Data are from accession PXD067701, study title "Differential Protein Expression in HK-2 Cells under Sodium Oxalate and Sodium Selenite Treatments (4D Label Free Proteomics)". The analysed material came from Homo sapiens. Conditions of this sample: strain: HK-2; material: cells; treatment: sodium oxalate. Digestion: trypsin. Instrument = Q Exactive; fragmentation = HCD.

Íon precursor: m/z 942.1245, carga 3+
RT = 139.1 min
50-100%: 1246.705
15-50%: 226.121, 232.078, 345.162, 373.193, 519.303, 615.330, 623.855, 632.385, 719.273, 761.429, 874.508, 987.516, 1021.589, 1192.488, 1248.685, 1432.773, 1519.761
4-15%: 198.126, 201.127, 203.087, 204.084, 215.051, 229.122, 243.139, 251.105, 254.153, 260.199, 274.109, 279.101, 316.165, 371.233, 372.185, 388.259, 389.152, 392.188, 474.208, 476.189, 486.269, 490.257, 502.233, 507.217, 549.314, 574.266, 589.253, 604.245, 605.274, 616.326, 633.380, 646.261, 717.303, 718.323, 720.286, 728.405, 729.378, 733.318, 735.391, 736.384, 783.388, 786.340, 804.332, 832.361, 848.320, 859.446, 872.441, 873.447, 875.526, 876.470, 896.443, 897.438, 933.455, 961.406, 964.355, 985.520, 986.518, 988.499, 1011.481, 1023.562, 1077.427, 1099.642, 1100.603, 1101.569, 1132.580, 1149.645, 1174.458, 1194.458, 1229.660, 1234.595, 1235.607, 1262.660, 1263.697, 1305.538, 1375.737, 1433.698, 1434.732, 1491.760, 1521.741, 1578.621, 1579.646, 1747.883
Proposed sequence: AC(+57.02)IEN(+0.98)GASC(+57.02)IDISGEPQFLELMQLK (95%)
Precursor error: +13.7 ppm
Bonds covered: 21 of 24
From protein: Saccharopine dehydrogenase-like oxidoreductase (SCCPDH, Q8NBX0)
Protein positions: 112-136
Precursor neutral mass: 2823.352 Da
Order not shown by the fragments: A1-C2, N5-G6, L24-K25
Labelled peaks: y_2 (260.199), y_3 (388.259), y_4 (519.303), y_5 (632.385), y_6 (761.429), y_7 (874.508), y_8 (1021.589), y_9 (1149.645), y_10 (1246.705), y_10^2 (623.855), y_11 (1375.737), y_12 (1432.773), y_13 (1519.761), y_15 (1747.883), b_2 (232.078), b_3 (345.162), b_4 (474.208), b_6 (646.261), b_7 (717.303), b_8 (804.332), b_9 (964.355), b_10 (1077.427), b_11 (1192.488), b_12 (1305.538), b_15 (1578.621), y_3-NH3 (371.233), y_10-NH3 (1229.660), y_10-NH3^2 (615.330), b_11-H2O (1174.458), a_2 (204.084), internal PQ-CO (198.126), internal IS (201.127), internal PQ (226.121), internal ID (229.122), internal PQF (373.193), internal C(+57.02)ID (389.152), internal SC(+57.02)ID (476.189), internal EPQF (502.233), internal PQFLEL (728.405)